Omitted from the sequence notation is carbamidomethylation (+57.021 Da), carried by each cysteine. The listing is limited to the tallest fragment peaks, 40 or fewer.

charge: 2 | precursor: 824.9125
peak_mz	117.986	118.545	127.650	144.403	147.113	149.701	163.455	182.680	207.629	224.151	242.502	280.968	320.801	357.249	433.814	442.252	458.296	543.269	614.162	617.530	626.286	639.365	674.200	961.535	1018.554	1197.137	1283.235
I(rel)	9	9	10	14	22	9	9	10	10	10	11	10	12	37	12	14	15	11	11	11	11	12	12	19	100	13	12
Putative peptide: DSGSGNIGPFSTATPLK
Match confidence: fairly confident
Also possible: none found
PTMs: none; Chemical formula: C71H113N19O26; Calculated mass: 1647.8104 Da; Share of listed intensity explained: 44%; Cleavages seen: 5 of 16; Protein's organism: Sparus aurata; Measured neutral mass: 1647.810 Da; Stretches of unproven order: D1-I7, P9-A13, P15-L16
Interpreted peaks: {"147.113": "y1", "357.249": "y3", "458.296": "y4", "961.535": "y9", "1018.554": "y10"}

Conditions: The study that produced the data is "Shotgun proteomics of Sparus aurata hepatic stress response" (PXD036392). The sample was obtained from Sparus aurata. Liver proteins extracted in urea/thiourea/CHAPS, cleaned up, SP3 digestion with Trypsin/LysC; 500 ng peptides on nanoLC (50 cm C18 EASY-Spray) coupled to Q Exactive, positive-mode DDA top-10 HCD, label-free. Sample conditions: material: liver; trial: net handling; time: 45 days. Proteins were digested with trypsin. The peptides were measured on Q Exactive.